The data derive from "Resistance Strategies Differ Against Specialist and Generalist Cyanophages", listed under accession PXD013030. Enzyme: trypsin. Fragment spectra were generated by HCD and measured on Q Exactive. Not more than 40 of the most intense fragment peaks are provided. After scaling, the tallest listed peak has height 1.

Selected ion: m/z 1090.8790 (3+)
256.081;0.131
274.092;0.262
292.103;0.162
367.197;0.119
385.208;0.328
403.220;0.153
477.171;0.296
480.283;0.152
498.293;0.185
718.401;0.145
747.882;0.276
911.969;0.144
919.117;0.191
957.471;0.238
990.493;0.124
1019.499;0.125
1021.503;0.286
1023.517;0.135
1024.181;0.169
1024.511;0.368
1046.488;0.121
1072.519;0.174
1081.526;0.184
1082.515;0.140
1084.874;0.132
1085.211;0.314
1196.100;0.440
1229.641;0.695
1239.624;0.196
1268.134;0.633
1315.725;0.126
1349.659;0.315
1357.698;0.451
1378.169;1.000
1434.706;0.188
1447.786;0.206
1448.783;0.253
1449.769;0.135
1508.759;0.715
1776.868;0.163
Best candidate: VTTTIGYGSPNK[+57.0215]GDTAGVHGAPLGEDETVLTR (prob. 0.20); or VTTTIGYGSPNKGD[+57.0215]TAGVHGAPLGEDETVLTR (prob. 0.15)
Peak labels (first sequence): b4-H2O at 385.208, b4 at 403.220, b5-H2O at 498.293, y14^2 at 747.882, y18^2 at 911.969, b19^2 at 957.471, y29^3 at 990.493, y9 at 1019.499, b21^2 at 1021.503, y30^3 at 1024.181, y30^3 isotope at 1024.511, prec-H2O^3 at 1084.874, prec-NH3^3 at 1085.211, y23^2 at 1196.100, y11 at 1229.641, y24^2 at 1239.624, y25^2 at 1268.134, y26^2 at 1349.659, y13 at 1357.698, y27^2 at 1378.169, y28^2 at 1434.706, b18 at 1776.868